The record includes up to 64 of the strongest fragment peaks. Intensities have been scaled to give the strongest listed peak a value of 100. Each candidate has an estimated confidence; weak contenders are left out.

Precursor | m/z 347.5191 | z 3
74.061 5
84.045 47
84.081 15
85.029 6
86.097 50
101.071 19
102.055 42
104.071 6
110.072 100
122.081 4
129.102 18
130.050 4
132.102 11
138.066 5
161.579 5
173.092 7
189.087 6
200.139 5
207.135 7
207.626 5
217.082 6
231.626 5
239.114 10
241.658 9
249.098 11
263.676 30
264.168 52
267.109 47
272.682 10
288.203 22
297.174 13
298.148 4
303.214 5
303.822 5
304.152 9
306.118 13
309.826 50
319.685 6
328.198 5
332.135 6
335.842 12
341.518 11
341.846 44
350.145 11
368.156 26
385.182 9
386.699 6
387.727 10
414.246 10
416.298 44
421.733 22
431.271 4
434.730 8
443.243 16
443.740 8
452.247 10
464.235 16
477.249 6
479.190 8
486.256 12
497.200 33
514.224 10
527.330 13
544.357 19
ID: HETEQKRL
ID confidence: probable, 90%
Modified residues: none | Calculated monoisotopic mass: 1039.5411 Da | Precursor mass error: -5.4 ppm | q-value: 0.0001 | Taxon: Homo sapiens | Order not shown by the fragments: none
Peak identities:
  132.10 y1
  288.20 y2
  416.30 y3
  544.36 y4
  272.68 y4^2+
  387.73 y6^2+
  452.25 y7^2+
  267.11 b2
  368.16 b3
  497.20 b4
  200.14 y3-17^2+
  527.33 y4-17
  264.17 y4-17^2+
  328.20 y5-18^2+
  443.24 y7-18^2+
  443.74 y7-17^2+
  350.15 b3-18
  479.19 b4-18
  239.11 a2
  341.52 precursor-18^3+
  341.85 precursor-17^3+
  74.06 imm. T
  84.05 imm. E-18
  84.08 imm. K-17
  86.10 imm. L/I
  101.07 imm. Q
  102.06 imm. E
  110.07 imm. H

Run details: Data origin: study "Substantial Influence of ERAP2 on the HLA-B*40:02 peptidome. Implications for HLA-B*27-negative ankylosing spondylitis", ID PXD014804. Origin (species): Homo sapiens. Recorded for this sample: strain: HMy2.C1R transfected with HLA-B*40:02; material: B lymphoblastoid cells; extract: HLA class I-bound peptides (W6/32 immunoaffinity, acid elution). No protease digestion was performed before the peptides were measured. Tandem mass spectra were obtained on Q Exactive by means of HCD fragmentation.